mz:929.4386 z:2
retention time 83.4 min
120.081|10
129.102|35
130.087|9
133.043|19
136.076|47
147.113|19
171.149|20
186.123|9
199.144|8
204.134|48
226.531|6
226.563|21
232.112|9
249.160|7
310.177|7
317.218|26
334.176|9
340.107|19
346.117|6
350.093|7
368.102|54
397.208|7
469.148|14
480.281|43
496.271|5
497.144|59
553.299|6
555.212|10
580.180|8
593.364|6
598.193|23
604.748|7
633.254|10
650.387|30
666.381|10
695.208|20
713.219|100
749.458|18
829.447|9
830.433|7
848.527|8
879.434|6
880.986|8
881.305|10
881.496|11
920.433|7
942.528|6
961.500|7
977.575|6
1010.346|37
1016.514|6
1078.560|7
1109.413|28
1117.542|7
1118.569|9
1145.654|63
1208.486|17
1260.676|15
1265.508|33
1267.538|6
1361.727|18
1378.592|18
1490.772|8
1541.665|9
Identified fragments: y1 +K 147.113, y2 +G 204.134, y3 +I 317.218, y4 +Y 480.281, y5 +I 593.364, y6 +G 650.387, y7 +V 749.458, y8 +V 848.527, y11 +PAE 1145.654, y12 +D 1260.676, y13 +T 1361.727, y14 +E 1490.772, b3 +C[Pyro-carbamidomethyl]SH 368.102, b4 +E 497.144, b5 +T 598.193, b6 +D 713.219, b8 +PA 881.305, b9 +E 1010.346, b10 +V 1109.413, b10 2+ 555.212, b11 +V 1208.486, b11 2+ 604.748, b12 +G 1265.508, b12 2+ 633.254, b13 +I 1378.592, b14 +Y 1541.665, y1-H2O 129.102, y1-NH3 130.087, y2-H2O 186.123, b3-H2O 350.093, b5-H2O 580.180, b6-H2O 695.208, a3 340.107, a4 469.148, precursor-H2O 2+ 920.433, internal VV-CO 171.149, internal VV 199.144, internal GIY 334.176, internal PAEV 397.208, internal PAEVVG 553.299, imm. Y 136.076
Possible sequences:
#1 C[Pyro-carbamidomethyl]SHETDPAEVVGIYIGK, 0.70
#2 something else, 0.30
Measured neutral mass: 1856.863 Da

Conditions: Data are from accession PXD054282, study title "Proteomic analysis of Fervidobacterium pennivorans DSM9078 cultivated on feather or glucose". Material from Fervidobacterium pennivorans DSM 9078 was analysed. The sample: strain: DSM 9078; genome: CP003260. Digestion of the proteins employed trypsin. Which instrument? Orbitrap Exploris 480.